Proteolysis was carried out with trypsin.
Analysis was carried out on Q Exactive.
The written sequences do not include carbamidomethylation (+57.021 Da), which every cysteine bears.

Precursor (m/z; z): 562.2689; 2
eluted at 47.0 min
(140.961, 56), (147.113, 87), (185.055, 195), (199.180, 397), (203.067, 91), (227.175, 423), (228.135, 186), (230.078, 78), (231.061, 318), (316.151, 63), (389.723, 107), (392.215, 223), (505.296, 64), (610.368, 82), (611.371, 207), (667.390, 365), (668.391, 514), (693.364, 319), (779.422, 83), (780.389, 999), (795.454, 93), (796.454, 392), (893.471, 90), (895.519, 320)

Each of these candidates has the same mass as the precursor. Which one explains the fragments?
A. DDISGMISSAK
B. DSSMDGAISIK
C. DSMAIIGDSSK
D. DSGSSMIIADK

DDISGMISSAK, labeled A. The matched b and y ions number 7 for A, 2 for B, 2 for C and 2 for D.

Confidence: 0.99
Assigned peaks: 147.113 (y1+); 203.067 (a2+); 231.061 (b2+); 316.151 (a3+); 392.215 (y4+); 505.296 (y5+); 693.364 (y7+); 780.389 (y8+); 893.471 (y9+)